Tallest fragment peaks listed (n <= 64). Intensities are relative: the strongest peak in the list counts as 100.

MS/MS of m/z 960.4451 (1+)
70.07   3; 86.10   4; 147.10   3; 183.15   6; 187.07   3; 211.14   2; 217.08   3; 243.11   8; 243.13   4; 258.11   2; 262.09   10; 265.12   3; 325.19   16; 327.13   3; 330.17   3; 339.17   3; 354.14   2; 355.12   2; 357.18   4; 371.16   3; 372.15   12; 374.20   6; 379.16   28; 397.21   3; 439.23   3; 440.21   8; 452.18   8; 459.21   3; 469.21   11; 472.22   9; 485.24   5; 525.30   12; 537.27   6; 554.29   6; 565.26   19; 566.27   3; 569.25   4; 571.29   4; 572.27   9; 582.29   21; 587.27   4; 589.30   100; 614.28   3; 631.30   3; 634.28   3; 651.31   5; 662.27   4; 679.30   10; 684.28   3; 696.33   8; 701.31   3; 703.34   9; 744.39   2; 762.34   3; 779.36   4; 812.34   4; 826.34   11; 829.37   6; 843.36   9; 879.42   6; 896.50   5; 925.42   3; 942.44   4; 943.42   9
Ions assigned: 70.07 (imm P), 86.10 (imm L/I), 183.15 (int(PI-CO)), 187.07 (b2), 211.14 (int(PI)), 258.11 (b3), 262.09 (int(NM[Oxidation])), 265.12 (y2), 325.19 (int(NPI)), 354.14 (b4-H2O), 355.12 (b4-NH3), 372.15 (b4), 379.16 (y3), 439.23 (int(NPIN)), 452.18 (b5-NH3), 469.21 (b5), 472.22 (int(PINM[Oxidation])), 525.30 (y5-CH4SO), 554.29 (a6), 565.26 (b6-NH3), 572.27 (y5-NH3), 582.29 (b6), 589.30 (y5), 679.30 (b7-NH3), 696.33 (b7), 703.34 (y6), 779.36 (b8-CH4SO), 826.34 (b8-NH3), 843.36 (b8), 943.42 (prec-NH3)
Ranking:
1) GEANPINM[Oxidation]V (99%)
PTMs: oxidation on M8 | Calculated mass: 959.4382 Da | Error: -0.4 ppm | Share of listed intensity explained: 72% | Bonds covered: 7 of 8 | Taxon: Homo sapiens | Observed mass: 959.438 Da | Residues the ladder does not order: G1-E2
Likely interfering peptide: SEIEGANQL/1 at m/z 960.47, with 217.08 (b2), 330.17 (b3), 374.20 (y3), 459.21 (b4), 587.27 (b6), 631.30 (y6), 701.31 (b7), 744.39 (y7), 829.37 (b8)

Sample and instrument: Sample: Homo sapiens. The sample: strain: HMy2.C1R transfected with HLA-B*40:02; material: B lymphoblastoid cells; extract: HLA class I-bound peptides (W6/32 immunoaffinity, acid elution). These are peptides measured without any protease digest. MS/MS on Q Exactive, fragmentation by HCD.